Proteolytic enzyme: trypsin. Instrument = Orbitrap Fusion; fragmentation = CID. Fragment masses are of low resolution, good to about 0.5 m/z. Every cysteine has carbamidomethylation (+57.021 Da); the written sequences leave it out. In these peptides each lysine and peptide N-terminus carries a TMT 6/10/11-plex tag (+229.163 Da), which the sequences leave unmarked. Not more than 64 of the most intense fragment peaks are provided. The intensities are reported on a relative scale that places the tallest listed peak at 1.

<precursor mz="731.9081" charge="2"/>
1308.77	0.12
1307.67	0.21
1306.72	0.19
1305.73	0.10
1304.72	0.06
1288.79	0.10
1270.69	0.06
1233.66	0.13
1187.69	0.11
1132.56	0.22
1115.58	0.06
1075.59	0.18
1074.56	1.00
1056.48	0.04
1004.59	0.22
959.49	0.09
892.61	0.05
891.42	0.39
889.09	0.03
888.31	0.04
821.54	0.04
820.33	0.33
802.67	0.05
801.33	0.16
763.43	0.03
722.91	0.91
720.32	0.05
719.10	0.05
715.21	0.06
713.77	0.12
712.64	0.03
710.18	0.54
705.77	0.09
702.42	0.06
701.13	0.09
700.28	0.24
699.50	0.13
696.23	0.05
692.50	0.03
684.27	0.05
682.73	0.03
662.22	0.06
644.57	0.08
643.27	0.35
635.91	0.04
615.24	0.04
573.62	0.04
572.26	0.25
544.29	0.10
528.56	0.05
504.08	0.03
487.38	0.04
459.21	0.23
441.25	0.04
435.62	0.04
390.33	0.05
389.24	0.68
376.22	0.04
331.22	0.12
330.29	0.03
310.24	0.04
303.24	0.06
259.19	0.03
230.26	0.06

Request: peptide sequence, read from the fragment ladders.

For the precursor at m/z 731.9081 in charge state 2+, the neutral mass is 1461.802 Da.

y ions read from the C-terminal end; the starting point is water plus a proton (19.018):
y? 389.24: +370.22 = an open gap
y? 504.08: +114.84 = D
y? 662.22: +158.14 = a gap that may be A + S, or G + T (this step gives no order)
y? 763.43: +101.21 = T
y? 820.33: +56.90 = G
y? 891.42: +71.09 = A
y? 1004.59: +113.17 = L/I
y? 1132.56: +127.97 = Q
MH+ minus the last y ion: 330.25 = T with the terminal +229.16

b series, read from the N-terminus, starting from a proton (1.007):
b1 331.22: +330.21 = T with the terminal +229.16
b2 459.21: +127.99 = Q
b3 572.26: +113.05 = L/I
b4 643.27: +71.01 = A
b5 700.28: +57.01 = G
b6 801.33: +101.05 = T
b7 888.31: +86.98 = S
b8 959.49: +71.18 = A
b9 1074.56: +115.07 = D
b10 1187.69: +113.13 = L/I
b11 1288.79: +101.10 = T
The whole peptide (MH+ - H2O) lies 156.01 above the last b ion, matching R

Peptide: TQLAGTSADLTR | calculated mass: 1461.799 Da. Note that the steps do not separate L from I.

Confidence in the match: 99%
Annotated peaks:
y(2)-NH3+: 259.19
a(1)+: 303.24
b(1)+: 331.22
y(3)+: 389.24
y(3)+ isotope: 390.33
b(2)-H2O+: 441.25
b(2)+: 459.21
y(4)+: 504.08
a(3)+: 544.29
b(3)+: 572.26
a(4)+: 615.24
b(4)+: 643.27
y(6)+: 662.22
b(5)+: 700.28
b(5)+ isotope: 701.13
prec-H2O++: 722.91
y(7)+: 763.43
b(6)+: 801.33
y(8)+: 820.33
b(7)+: 888.31
y(9)+: 891.42
y(9)+ isotope: 892.61
b(8)+: 959.49
y(10)+: 1004.59
b(9)-H2O+: 1056.48
b(9)+: 1074.56
b(9)+ isotope: 1075.59
y(11)-NH3+: 1115.58
y(11)+: 1132.56
b(10)+: 1187.69
b(11)-H2O+: 1270.69
b(11)+: 1288.79